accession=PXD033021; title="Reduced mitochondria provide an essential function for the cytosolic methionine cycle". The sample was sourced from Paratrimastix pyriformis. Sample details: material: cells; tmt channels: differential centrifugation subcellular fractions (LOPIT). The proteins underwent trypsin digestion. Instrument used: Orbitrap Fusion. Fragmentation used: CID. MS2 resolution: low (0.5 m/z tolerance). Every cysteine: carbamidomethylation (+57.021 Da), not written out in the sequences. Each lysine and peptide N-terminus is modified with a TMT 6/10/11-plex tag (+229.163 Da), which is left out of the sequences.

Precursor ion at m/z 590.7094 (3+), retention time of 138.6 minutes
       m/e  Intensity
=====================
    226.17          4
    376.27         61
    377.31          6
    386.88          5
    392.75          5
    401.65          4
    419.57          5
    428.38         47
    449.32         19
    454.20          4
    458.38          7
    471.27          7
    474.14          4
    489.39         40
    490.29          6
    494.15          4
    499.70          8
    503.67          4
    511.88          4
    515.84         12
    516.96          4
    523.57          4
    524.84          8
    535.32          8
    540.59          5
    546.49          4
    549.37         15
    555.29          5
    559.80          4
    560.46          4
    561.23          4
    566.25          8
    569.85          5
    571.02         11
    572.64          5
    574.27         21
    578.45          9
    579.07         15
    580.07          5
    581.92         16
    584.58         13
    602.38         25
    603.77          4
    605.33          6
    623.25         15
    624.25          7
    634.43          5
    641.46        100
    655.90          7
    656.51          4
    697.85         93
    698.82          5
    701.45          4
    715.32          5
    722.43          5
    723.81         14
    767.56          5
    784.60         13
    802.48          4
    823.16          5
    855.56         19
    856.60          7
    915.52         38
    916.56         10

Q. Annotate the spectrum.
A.
376.27,y(1) +K
489.39,y(2) +L
701.45,y(4) +VL
855.56,y(6) +PG
428.38,y(6)^2+
715.32,b(5)
802.48,b(6) +S
915.52,b(7) +L
535.32,b(9)^2+ +PG
641.46,b(11)^2+ +VL
697.85,b(12)^2+ +L
449.32,b(7)-18^2+
602.38,y(3) or b(4)
377.31,y(1) M+1
490.29,y(2) M+1
856.60,y(6) M+1
916.56,b(7) M+1

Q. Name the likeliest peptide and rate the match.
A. SVEGISLPGVLLK (99%)

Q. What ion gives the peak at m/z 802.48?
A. Assignment for m/z 802.48: b(6), i.e. the first 6 residues (SVEGIS), charge 1+.